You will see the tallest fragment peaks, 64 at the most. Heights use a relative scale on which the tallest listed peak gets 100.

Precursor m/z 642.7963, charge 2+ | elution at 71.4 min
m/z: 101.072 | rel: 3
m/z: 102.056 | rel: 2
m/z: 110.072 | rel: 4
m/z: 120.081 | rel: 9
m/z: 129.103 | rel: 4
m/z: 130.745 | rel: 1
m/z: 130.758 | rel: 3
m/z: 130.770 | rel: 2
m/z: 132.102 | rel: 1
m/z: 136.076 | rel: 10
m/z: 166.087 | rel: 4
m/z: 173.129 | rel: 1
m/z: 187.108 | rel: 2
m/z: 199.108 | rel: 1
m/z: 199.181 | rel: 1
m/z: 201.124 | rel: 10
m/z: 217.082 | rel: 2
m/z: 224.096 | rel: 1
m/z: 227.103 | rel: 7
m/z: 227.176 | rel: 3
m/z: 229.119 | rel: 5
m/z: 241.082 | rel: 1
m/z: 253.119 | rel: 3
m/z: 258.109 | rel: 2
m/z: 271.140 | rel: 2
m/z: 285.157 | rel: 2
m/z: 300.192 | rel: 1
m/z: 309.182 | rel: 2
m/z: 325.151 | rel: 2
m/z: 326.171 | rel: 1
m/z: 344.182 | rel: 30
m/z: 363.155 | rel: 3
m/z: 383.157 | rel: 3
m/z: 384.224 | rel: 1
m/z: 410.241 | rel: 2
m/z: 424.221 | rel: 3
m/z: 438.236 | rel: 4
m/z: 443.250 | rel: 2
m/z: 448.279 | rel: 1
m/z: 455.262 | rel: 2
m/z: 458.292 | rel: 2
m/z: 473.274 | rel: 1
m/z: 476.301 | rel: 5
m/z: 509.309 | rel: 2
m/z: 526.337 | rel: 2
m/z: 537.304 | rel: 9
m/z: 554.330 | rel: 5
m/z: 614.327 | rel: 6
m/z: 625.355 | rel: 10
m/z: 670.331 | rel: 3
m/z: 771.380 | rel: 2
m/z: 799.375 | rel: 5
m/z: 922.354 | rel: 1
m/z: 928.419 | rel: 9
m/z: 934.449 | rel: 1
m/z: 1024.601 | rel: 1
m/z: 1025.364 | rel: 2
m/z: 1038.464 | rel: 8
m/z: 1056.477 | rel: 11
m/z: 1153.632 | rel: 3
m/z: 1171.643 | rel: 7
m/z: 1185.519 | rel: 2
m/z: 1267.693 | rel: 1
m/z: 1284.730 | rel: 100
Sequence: VEQEENRFSF - confident, 99%
Molecular formula: C56H81N15O20
Intensity explained: 21%
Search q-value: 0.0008
Measured neutral mass: 1283.578 Da
Order taken from the database: N6-F8
Labelled peaks: y_8 = 1056.477 | a_2 = 201.124 | y_7 = 928.419 | imm F = 120.081 | y_8-H2O = 1038.464 | y_6 = 799.375 | b_2 = 229.119 | y_1 = 166.087 | y_5 = 670.331 | imm Q = 101.072 | y_2 = 253.119 | imm E = 102.056 | y_9 = 1185.519

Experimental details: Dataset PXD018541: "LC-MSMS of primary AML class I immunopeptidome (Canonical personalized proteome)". Organism of origin: Homo sapiens. Sample conditions: material: xenograft tumor from NSG mouse; clinical group: acute myeloid leukemia; extract: MHC class I peptides. The peptides were not produced by a protease digestion step. Instrument | Q Exactive HF.